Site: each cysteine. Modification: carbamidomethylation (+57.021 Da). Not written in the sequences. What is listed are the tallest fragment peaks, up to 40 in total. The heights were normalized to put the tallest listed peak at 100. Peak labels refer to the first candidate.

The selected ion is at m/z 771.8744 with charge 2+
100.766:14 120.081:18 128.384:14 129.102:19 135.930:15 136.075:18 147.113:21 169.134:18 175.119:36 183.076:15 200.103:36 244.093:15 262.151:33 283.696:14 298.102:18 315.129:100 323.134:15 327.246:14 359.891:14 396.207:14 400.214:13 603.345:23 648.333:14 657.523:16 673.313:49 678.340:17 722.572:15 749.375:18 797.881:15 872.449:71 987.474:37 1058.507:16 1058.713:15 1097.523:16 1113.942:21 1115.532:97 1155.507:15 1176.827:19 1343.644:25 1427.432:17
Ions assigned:
175.12  y1
262.15  y2
603.35  y5
872.45  y8
987.47  y9
1058.51  y10
1115.53  y11
1343.64  y13
200.10  b2
315.13  b3
1097.52  y11-H2O
183.08  b2-NH3
298.10  b3-NH3
244.09  internal QD
Match: AQDIGADGPDILDSR
Match probability: 99%
Runners-up: nothing close
Molecular formula: C63H103N19O26 | Calculated monoisotopic mass: 1541.7322 Da | Precursor error: +1.3 ppm | Bond coverage: 9 of 14 | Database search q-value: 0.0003 | Protein match: Polyketide synthase-like Pks10 (pks10, P9WPF5) | Residues: 203-217 | Organism: Mycobacterium tuberculosis

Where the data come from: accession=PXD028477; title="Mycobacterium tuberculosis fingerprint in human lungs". Species in the dataset: Homo sapiens and Mycobacterium tuberculosis H37Rv. The sample: material: exhaled breath condensate; extract: total protein, trypsin digest. The enzyme used for digestion was trypsin. Instrument | Q Exactive HF-X.